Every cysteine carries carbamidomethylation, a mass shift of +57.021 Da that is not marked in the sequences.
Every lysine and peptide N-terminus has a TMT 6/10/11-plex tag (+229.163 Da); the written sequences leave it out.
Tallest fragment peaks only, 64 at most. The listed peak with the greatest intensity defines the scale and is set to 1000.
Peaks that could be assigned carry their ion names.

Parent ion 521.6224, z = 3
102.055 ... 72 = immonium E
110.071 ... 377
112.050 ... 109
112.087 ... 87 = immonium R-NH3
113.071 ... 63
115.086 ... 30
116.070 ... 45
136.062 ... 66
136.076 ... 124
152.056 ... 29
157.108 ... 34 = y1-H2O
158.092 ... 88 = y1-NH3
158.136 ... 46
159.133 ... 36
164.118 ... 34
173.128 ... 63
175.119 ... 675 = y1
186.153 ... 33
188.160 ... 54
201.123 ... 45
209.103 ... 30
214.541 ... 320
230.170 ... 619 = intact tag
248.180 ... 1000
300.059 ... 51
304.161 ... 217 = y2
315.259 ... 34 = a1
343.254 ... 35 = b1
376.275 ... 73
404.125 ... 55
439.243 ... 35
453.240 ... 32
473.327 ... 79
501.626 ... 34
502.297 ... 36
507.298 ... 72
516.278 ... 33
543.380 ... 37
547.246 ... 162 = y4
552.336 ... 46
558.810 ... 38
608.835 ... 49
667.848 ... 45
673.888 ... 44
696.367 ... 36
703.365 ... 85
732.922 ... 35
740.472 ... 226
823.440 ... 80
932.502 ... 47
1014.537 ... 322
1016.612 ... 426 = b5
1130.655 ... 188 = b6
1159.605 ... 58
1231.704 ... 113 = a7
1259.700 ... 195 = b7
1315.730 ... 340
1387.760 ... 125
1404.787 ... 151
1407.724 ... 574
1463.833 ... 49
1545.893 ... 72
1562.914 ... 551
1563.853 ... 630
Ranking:
* LKSNDNEER [0.95]
Mods: only the fixed ones
Precursor mass error: -0.8 ppm
Source protein: Sister chromatid cohesion protein PDS5 homolog B (PDS5B, Q9NTI5)
Location: 281-289
Species: Homo sapiens
Neutral mass: 1561.845 Da

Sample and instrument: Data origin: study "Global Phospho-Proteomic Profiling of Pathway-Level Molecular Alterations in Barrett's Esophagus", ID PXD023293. Material from Homo sapiens was analysed. Proteins were cut into peptides with trypsin. Which instrument? Q Exactive HF-X. Fragment peaks have been charge-reduced to 1+ wherever their charge could be determined.